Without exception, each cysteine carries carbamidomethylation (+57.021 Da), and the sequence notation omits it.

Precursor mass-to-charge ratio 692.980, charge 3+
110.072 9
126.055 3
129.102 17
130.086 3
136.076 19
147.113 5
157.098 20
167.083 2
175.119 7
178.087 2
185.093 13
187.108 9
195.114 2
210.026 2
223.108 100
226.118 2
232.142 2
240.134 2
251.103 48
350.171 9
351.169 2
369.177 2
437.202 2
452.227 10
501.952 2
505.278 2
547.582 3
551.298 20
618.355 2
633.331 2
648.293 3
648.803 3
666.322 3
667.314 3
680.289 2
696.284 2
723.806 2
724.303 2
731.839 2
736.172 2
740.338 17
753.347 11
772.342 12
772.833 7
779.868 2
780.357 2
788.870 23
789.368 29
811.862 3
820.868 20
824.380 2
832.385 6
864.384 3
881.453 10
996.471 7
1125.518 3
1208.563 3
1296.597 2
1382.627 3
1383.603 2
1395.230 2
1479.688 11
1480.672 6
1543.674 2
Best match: SYVSPPSSM[+15.9949]EDKSDVGYGR, 99%
Modifications: oxidation on M9; Molecular formula: C87H133N23O34S; Calculated monoisotopic mass: 2075.9106 Da; Backbone bonds with an ion: 15 of 18; From protein: Armadillo repeat-containing protein 3 (ARMC3, Q5W041); Location: 608-626; Protein's organism: Homo sapiens; Precursor neutral mass: 2075.918 Da; Order not shown by the fragments: S1-Y2, S8-M9, G16-Y17
Annotated peaks: int VG-28 at 129.102, imm(Y) at 136.076, int VG at 157.098, int SP-18 at 167.083, y1 at 175.119, int SP at 185.093, int VS at 187.108, int PP at 195.114, a2 at 223.108, y2 at 232.142, b2 at 251.103, b3 at 350.171, int SPPS at 369.177, b4 at 437.202, y4 at 452.227, y5 at 551.298, y6 at 666.322, y12^2 at 680.289, y13^2 at 723.806, y13^2 isotope at 724.303, y14-64^2 at 740.338, y7 at 753.347, y14^2 at 772.342, y15-64^2 at 788.870, y15-64^2 isotope at 789.368, y15-18^2 at 811.862, y15^2 at 820.868, y16-64^2 at 832.385, y16^2 at 864.384, y8 at 881.453, y9 at 996.471, y10 at 1125.518, y11-64 at 1208.563, y13-64 at 1382.627, y14 at 1543.674

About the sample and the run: The sample comes from Homo sapiens. The sample: material: ejaculated spermatozoa. Digestion enzyme: trypsin. MS2 fragmentation method: HCD.